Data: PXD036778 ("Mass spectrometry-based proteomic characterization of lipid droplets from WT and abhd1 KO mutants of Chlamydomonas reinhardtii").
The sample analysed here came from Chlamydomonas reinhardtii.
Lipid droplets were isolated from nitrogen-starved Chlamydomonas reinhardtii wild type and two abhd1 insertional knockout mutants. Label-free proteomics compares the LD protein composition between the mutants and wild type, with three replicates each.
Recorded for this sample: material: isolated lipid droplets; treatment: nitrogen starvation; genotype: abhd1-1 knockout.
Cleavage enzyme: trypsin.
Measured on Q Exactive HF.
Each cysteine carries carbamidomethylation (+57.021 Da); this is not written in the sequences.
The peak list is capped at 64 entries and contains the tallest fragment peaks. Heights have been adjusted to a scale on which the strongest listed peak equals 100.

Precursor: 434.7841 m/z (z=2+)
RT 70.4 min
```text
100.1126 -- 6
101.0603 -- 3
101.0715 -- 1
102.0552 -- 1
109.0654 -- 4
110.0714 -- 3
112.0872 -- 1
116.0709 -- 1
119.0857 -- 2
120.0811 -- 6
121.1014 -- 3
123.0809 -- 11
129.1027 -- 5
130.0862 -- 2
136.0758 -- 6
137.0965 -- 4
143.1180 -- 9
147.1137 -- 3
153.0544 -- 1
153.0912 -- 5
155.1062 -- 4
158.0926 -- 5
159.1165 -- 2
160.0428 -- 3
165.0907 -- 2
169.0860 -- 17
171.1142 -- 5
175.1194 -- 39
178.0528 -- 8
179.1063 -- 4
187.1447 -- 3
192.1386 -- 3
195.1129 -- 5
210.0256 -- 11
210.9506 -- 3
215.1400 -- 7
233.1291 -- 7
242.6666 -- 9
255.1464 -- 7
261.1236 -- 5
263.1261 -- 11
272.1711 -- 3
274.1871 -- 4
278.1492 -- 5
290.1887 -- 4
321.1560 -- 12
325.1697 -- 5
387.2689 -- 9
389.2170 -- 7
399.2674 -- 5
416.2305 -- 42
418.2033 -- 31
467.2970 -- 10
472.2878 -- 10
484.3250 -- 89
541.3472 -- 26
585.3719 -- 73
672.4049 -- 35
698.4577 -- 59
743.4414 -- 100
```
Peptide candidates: {"GLITPIVR": "99%"}
Modifications: none
Share of listed intensity explained: 42%
Backbone bonds with an ion: 6 of 7
Residues the ladder does not order: G1-L2
Annotated peaks:
112.0872 → imm R-NH3
143.1180 → a_2
158.0926 → y_1-NH3
171.1142 → b_2
175.1194 → y_1
187.1447 → internal IT-CO
215.1400 → internal IT
242.6666 → y_4++
274.1871 → y_2
387.2689 → y_3
467.2970 → y_4-NH3
484.3250 → y_4
585.3719 → y_5
698.4577 → y_6